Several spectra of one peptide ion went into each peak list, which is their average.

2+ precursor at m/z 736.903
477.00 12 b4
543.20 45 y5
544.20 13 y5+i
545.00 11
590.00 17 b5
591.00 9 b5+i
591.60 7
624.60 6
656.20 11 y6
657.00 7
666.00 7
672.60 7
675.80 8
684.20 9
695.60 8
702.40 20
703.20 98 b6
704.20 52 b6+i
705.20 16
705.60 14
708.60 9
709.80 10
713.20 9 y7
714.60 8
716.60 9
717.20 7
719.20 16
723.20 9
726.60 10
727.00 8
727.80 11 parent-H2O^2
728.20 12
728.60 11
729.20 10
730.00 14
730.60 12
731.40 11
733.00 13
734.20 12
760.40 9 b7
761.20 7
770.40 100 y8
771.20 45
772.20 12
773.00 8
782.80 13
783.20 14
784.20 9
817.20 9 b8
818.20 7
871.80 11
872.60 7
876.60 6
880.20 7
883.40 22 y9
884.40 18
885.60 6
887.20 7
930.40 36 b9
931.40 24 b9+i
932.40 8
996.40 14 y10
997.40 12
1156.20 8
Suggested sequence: YEALLLGGLPQEGL - very likely, 90%
Modifications: none
Elemental formula: C68H109N15O21
Cleavages seen: 6 of 13
Stretches of unproven order: Y1-L4, P10-L14

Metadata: Taxon: Danio rerio. Ions fragmented via CID. Fragment m/z values are accurate only to about 0.5.